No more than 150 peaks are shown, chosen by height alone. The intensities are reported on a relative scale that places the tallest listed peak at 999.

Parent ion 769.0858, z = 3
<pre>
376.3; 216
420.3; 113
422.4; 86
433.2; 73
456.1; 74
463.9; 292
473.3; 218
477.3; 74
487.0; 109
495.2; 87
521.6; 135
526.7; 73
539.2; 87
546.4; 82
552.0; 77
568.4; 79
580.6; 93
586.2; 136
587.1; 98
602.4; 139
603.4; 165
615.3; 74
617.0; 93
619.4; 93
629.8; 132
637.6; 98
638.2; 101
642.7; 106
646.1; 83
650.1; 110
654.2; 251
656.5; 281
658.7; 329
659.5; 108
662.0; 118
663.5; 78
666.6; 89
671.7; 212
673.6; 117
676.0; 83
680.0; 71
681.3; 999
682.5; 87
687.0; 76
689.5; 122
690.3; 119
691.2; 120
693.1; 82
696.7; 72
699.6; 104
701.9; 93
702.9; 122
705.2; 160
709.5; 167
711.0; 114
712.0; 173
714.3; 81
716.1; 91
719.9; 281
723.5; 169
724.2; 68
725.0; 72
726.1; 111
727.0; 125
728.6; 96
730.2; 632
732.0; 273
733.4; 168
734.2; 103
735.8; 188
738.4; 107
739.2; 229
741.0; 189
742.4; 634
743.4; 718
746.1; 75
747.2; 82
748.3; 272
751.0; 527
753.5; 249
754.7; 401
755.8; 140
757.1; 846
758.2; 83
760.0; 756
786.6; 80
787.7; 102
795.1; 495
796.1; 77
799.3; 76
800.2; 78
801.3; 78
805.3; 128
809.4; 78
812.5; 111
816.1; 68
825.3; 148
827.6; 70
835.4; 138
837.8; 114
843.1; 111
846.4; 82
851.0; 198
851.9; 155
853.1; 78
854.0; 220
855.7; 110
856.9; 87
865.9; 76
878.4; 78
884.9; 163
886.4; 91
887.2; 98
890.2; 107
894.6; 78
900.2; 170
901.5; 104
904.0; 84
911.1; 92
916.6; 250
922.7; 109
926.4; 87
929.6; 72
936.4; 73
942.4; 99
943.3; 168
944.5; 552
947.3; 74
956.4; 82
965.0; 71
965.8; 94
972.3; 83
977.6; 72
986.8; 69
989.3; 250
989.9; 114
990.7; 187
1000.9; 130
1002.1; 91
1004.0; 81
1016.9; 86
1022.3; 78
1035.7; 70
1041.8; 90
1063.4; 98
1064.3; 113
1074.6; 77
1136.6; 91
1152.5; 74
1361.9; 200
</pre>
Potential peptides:
#1 [+229.1629]-VTQIATTPQFPDMILSASR, probability 65%
Explained peaks: 420.3 -> y4, 658.7 -> b10^2+, 681.3 -> y12^2+, 732.0 -> y13^2+, 742.4 -> b5, 887.2 -> b14^2+, 944.5 -> b7, 989.3 -> y18^2+ or y9, 1136.6 -> y10

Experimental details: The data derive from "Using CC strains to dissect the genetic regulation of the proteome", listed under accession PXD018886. The sample comes from Mus musculus. Conditions of this sample: material: liver; strain: Collaborative Cross inbred strains (mixed); mixed: 10 Collaborative Cross mice of both sexes plus pooled reference channel. The sample was digested using trypsin. Fragmentation: CID; instrument: Orbitrap Fusion Lumos. Low-resolution MS/MS; allow 0.5 m/z on fragment masses.